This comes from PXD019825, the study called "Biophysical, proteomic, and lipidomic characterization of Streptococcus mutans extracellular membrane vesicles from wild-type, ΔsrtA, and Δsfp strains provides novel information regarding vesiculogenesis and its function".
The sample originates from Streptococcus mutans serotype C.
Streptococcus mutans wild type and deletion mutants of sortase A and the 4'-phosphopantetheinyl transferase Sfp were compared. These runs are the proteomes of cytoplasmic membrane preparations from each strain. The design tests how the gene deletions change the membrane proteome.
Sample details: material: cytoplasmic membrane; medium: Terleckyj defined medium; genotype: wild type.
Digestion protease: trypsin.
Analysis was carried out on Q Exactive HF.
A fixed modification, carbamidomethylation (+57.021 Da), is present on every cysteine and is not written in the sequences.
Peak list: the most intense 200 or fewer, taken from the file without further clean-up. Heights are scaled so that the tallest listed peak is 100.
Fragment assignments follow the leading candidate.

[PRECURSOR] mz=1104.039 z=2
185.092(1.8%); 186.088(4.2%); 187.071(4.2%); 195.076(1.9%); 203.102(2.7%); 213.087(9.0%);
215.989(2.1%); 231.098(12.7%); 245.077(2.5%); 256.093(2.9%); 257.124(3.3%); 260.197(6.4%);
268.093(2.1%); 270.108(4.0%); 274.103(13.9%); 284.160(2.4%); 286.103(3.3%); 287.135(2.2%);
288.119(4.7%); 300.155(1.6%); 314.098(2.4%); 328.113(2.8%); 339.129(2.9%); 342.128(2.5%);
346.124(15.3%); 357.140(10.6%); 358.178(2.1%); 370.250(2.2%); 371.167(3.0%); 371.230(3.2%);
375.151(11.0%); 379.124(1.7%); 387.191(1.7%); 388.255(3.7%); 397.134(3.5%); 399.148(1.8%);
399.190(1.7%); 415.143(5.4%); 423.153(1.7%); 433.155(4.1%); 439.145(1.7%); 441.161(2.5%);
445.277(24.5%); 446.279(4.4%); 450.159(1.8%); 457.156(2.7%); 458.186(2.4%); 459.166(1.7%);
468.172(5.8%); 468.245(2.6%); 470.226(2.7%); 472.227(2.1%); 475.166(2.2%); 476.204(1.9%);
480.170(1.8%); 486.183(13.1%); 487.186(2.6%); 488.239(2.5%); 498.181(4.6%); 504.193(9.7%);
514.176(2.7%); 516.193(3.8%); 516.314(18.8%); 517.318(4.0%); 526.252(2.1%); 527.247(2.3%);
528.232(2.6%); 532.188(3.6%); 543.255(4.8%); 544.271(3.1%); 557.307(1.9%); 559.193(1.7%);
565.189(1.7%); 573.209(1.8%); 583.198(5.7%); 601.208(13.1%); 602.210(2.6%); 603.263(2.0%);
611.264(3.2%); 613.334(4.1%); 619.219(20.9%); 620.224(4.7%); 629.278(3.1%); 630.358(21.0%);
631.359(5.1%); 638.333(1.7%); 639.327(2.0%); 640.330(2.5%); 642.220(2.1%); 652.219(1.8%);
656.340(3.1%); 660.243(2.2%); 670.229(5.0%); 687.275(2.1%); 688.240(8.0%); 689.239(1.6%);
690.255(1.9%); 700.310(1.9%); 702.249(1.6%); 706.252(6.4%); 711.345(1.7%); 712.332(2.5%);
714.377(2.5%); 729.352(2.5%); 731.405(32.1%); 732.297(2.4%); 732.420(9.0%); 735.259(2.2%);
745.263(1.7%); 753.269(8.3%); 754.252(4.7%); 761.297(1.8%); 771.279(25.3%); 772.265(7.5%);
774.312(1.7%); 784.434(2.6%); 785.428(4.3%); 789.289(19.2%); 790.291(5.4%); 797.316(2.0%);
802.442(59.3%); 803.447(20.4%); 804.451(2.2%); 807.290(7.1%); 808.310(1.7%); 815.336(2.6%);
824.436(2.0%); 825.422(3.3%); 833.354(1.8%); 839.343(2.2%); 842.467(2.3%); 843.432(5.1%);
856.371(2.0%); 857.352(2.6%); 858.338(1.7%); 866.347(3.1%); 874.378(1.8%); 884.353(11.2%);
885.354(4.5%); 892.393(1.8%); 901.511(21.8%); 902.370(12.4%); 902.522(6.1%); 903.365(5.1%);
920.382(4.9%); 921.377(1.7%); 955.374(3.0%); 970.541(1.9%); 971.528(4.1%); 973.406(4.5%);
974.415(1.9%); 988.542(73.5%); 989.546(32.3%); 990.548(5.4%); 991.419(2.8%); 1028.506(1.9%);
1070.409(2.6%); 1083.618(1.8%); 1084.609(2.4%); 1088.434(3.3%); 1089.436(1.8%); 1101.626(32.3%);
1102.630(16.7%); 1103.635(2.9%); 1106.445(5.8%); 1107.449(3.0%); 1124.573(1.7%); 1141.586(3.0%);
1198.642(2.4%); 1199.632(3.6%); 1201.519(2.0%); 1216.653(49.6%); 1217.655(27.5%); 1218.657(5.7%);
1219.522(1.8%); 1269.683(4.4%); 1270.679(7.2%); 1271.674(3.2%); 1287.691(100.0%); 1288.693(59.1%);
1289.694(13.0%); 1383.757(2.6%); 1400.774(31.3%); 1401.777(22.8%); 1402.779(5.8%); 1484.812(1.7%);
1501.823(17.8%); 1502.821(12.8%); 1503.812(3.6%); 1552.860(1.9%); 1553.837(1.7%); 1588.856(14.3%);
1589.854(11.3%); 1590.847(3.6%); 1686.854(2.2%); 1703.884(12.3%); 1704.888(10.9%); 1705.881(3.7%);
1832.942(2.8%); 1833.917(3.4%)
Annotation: 1287.691 is y13 | 988.542 is y10 | 802.442 is y8 | 1288.693 is y13+i | 1216.653 is y12 | 989.546 is y10+i | 1101.626 is y11 | 731.405 is y7 | 1400.774 is y14 | 1217.655 is y12+i | 445.277 is y4 | 1401.777 is y14+i | 901.511 is y9 | 630.358 is y6 | 619.219 is b6 | 803.447 is y8+i | 789.289 is b8-H2O | 516.314 is y5 | 1501.823 is y15 | 1102.630 is y11+i | 346.124 is int(TED) | 1588.856 is y16 | 274.103 is b3 | 486.183 is b5-H2O | 601.208 is b6-H2O | 1289.694 is y13+2i | 1502.821 is y15+i | 231.098 is int(ET) | 902.370 is b9-H2O | 1703.884 is y17 | 1589.854 is y16+i | 375.151 is b4 | 1704.888 is y17+i | 357.140 is b4-H2O | 504.193 is b5 | 213.087 is int(ET-H2O) | 688.240 is b7-H2O | 260.197 is y2 | 706.252 is b7 | 902.522 is y9+i | 1106.445 is b11 | 1402.779 is y14+2i | 1218.657 is y12+2i | 790.291 is b8-H2O+i | 990.548 is y10+2i | 843.432 is y17-H2O²⁺ | 631.359 is y6+i | 920.382 is b9 | 620.224 is b6+i | 288.119 is int(GET) | 973.406 is b10-H2O | 1269.683 is y13-H2O | 446.279 is y4+i | 187.071 is int(GE) | 186.088 is int(NA) | 433.155 is int(TEDS) | 613.334 is y6-NH3 | 270.108 is int(GET-H2O) | 517.318 is y5+i | 1705.881 is y17+2i | 388.255 is y3 | 1590.847 is y16+2i | 1199.632 is y12-NH3 | 1503.812 is y15+2i | 1088.434 is b11-H2O | 257.124 is int(AGQ) | 371.230 is y3-NH3 | 371.167 is int(NAGQ) | 1107.449 is b11+i | 1103.635 is y11+2i | 256.093 is b3-H2O | 328.113 is int(TED-H2O) | 991.419 is b10 | 203.102 is int(ET-CO) | 784.434 is y8-H2O | 602.210 is b6-H2O+i | 487.186 is b5-H2O+i | 1383.757 is y14-NH3 | 714.377 is y7-NH3 | 245.077 is int(ED) | 1198.642 is y12-H2O | 1084.609 is y11-NH3 | 475.166 is int(ETED) | 804.451 is y8+2i | 287.135 is int(ATN) | 1686.854 is y17-NH3 | 1201.519 is b12-H2O | 974.415 is b10-H2O+i | 1083.618 is y11-H2O | 1219.522 is b12 | 1089.436 is b11-H2O+i | 892.393 is a9 | 921.377 is b9+i | 689.239 is b7-H2O+i | 300.155 is int(IAD)
Interpretation: SGETEDSTIADISVATNAGQIK [99%]
Elemental formula: C90H151N25O39 | Theoretical neutral mass: 2206.0601 Da | Intensity explained: 77% | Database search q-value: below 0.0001 | Source protein: Enolase (eno, Q8DTS9) | Position in protein: 371-392 | Species: Streptococcus mutans